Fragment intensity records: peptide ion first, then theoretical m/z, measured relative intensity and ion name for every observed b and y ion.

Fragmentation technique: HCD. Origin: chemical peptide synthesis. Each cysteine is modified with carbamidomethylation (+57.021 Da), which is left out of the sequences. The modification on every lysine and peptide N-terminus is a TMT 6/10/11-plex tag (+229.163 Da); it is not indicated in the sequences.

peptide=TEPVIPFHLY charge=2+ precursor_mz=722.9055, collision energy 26
295.165 / 3 [y2]
432.224 / 16 [y3]
575.827 / 100 [b8 2+]
579.293 / 1 [y4]
632.369 / 65 [b9 2+]
676.345 / 28 [y5]
769.466 / 70 [b5]
866.518 / 2 [b6]
1013.587 / 47 [b7]
1150.646 / 3 [b8]

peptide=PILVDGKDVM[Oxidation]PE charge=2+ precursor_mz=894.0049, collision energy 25
245.113 / 8 [y2]
392.149 / 7 [y3]
440.307 / 11 [b2]
491.217 / 1 [y4]
553.391 / 12 [b3]
591.387 / 4 [b7 2+]
648.900 / 44 [b8 2+]
652.460 / 10 [b4]
698.434 / 24 [b9 2+]
767.486 / 42 [b5]
771.952 / 100 [b10 2+]
820.478 / 4 [b11 2+]
963.502 / 1 [y6]
1020.523 / 22 [y7]
1135.550 / 4 [y8]
1234.619 / 4 [y9]
1296.793 / 1 [b8]
1347.703 / 2 [y10]
1395.861 / 2 [b9]

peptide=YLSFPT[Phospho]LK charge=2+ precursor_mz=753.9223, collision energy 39
376.276 / 70 [y1]
393.234 / 100 [b1]
489.360 / 45 [y2]
506.318 / 61 [b2]
593.350 / 90 [b3]
740.418 / 64 [b4]

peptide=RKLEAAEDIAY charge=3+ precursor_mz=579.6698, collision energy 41
182.081 / 46 [y1]
253.118 / 9 [y2]
372.268 / 2 [b2 2+]
386.271 / 3 [b1]
428.810 / 1 [b3 2+]
493.332 / 11 [b4 2+]
528.850 / 7 [b5 2+]
564.369 / 8 [b6 2+]
628.890 / 18 [b7 2+]
686.403 / 100 [b8 2+]
742.945 / 3 [b9 2+]
1371.800 / 3 [b8]

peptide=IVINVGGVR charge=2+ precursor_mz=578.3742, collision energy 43
175.119 / 100 [y1]
274.187 / 6 [y2]
331.209 / 9 [y3]
343.254 / 96 [b1]
388.230 / 20 [y4]
442.323 / 100 [b2]
487.299 / 16 [y5]
555.407 / 51 [b3]
601.342 / 23 [y6]
669.450 / 94 [b4]
714.426 / 33 [y7]
768.518 / 13 [b5]
813.494 / 65 [y8]
825.540 / 15 [b6]
882.561 / 34 [b7]

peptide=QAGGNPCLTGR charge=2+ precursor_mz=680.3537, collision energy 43
175.119 / 44 [y1]
232.140 / 11 [y2]
333.188 / 9 [y3]
358.229 / 60 [b1]
429.266 / 20 [b2]
446.272 / 9 [y4]
486.287 / 12 [b3]
543.309 / 18 [b4]
606.303 / 3 [y5]
657.352 / 100 [b5]
703.356 / 25 [y6]
874.420 / 5 [y8]
914.435 / 12 [b7]
931.441 / 17 [y9]
1002.479 / 28 [y10]
1185.588 / 8 [b10]